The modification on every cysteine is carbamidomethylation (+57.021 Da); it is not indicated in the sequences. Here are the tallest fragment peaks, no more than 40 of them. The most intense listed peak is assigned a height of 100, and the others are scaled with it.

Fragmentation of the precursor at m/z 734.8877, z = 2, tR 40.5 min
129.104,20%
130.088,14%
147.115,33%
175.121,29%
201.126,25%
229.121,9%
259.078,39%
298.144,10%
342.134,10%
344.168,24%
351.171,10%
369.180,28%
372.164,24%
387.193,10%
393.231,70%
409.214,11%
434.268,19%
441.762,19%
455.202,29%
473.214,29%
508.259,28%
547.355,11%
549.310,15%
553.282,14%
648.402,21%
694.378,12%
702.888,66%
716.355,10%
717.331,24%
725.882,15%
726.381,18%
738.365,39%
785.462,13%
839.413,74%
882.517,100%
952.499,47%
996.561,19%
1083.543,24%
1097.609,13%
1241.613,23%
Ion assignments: y1 (147.115), y4 (434.268), y5 (547.355), y6 (648.402), y7 (785.462), y7^2+ (393.231), y8 (882.517), y8^2+ (441.762), y9 (996.561), y10 (1097.609), y10^2+ (549.310), b2 (259.078), b3 (372.164), b4 (473.214), y1-H2O (129.104), y1-NH3 (130.088), b4-CH4SO (409.214), b4-H2O (455.202), a3 (344.168), precursor-CH4SO^2+ (702.888), precursor-H2O^2+ (725.882), precursor-NH3^2+ (726.381), IS internal (201.126)
Candidate sequences: {"[-17.0265]-QM[+15.9949]ITNPHTISSIK": "99%"}
Mods: cyclisation to pyroglutamate on the N-terminus and oxidation on M2; Formula: C63H105N17O21S; Calculated monoisotopic mass: 1467.7392 Da; Cleavages seen: 9 of 12; Organism: Brochothrix thermosphacta; Order not fixed by the main ion series: Q1-M2, S10-I12
Probably co-isolated: EVSAMITGQGAYSR [z=2] - y1 (175.121), b2 (229.121), b4 (387.193), y5 (553.282), y7 (738.365), y8 (839.413), y9 (952.499), y10 (1083.543), y12 (1241.613)

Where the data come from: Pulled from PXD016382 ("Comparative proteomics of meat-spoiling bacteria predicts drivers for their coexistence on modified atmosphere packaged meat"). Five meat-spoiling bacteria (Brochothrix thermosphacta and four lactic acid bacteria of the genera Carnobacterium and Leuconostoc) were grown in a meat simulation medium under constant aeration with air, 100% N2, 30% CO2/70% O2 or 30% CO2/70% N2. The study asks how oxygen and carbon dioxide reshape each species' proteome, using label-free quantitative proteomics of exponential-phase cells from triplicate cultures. Recorded for this sample: material: bacterial cells; medium: meat simulation medium; time: exponential growth phase. The protein sample was treated with trypsin for digestion. Which instrument and fragmentation? Q Exactive HF-X and HCD.